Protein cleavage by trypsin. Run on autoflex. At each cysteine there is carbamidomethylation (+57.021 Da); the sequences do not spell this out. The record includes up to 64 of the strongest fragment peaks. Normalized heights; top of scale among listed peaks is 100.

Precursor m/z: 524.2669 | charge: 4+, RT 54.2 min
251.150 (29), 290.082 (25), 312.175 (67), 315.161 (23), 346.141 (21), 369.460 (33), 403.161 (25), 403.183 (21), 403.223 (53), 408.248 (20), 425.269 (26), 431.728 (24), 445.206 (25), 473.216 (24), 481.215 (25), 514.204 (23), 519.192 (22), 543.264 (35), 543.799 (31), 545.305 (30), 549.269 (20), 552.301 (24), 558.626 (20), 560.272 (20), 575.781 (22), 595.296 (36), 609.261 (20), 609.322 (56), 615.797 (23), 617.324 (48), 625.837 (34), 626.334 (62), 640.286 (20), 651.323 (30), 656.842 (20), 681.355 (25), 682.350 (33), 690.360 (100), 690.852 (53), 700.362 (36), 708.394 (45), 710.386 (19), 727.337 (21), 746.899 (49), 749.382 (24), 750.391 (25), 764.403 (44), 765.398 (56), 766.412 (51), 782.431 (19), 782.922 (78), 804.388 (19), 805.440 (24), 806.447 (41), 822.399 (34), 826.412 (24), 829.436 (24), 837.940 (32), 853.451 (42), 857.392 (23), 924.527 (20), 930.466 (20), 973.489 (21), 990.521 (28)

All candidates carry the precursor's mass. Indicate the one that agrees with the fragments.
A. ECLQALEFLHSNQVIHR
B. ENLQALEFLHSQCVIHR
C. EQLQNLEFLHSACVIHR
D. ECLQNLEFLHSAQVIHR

Chosen: A (ECLQALEFLHSNQVIHR). The matched b and y ions number 11 for A, 2 for B, 2 for C and 6 for D.

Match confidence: almost certain, 99%
Annotation: 290.082: b2 | 312.175: y2 | 403.161: b3 | 425.269: y3 | 473.216: CLQA internal | 514.204: b4-NH3 | 543.799: y9-NH3++ | 552.301: y9++ | 617.324: y10-NH3++ | 625.837: y10++ | 681.355: y11-H2O++ | 690.360: y11++ | 746.899: y12++ | 766.412: y6 | 782.431: y13++ | 826.412: b14-H2O++ | 837.940: y14-NH3++ | 853.451: y7 | 973.489: y8-NH3 | 990.521: y8